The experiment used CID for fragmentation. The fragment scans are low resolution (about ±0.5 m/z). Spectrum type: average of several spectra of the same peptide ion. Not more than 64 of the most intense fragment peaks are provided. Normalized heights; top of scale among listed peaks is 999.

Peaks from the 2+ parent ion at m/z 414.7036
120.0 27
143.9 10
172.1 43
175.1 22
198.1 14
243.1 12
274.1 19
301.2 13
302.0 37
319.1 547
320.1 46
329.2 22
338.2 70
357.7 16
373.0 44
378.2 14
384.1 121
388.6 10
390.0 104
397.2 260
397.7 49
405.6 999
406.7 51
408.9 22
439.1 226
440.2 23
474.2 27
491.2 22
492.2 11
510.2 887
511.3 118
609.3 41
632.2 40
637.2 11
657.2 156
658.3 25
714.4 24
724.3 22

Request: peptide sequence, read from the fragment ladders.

Converting the precursor at m/z 414.7036 (2+) to neutral mass gives 827.393 Da.

y series, reading in from the C-terminus, initial value water plus a proton (19.018):
y1 175.1: +156.1 = R
y2 338.2: +163.1 = Y
y3 439.1: +100.9 = T
y4 510.2: +71.1 = A
y5 657.2: +147.0 = F
y6 714.4: +57.2 = G
Spacing between the final y ion and MH+: 114.0 = N

The b ions, taken from the N-terminus, build up from a proton (1.007):
b2 172.1: +171.1 = possibly G + N (order not shown)
b3 319.1: +147.0 = F
b4 390.0: +70.9 = A
b5 491.2: +101.2 = T
From the last b ion to the whole peptide (MH+ - H2O): 319.2 = possibly R + Y (order not shown)

The matching peptide is NGFATYR; 827.393 Da is its calculated mass.

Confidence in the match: 99%
Ions assigned:
m/z 120.0: immonium F
m/z 172.1: b2+
m/z 175.1: y1+
m/z 302.0: b3-NH3+
m/z 319.1: b3+
m/z 329.2: y5++
m/z 338.2: y2+
m/z 373.0: b4-NH3+
m/z 390.0: b4+
m/z 405.6: parent-H2O++
m/z 439.1: y3+
m/z 440.2: y3+ 13C
m/z 474.2: b5-NH3+
m/z 491.2: b5+
m/z 510.2: y4+
m/z 511.3: y4+ 13C
m/z 657.2: y5+
m/z 658.3: y5+ 13C
m/z 714.4: y6+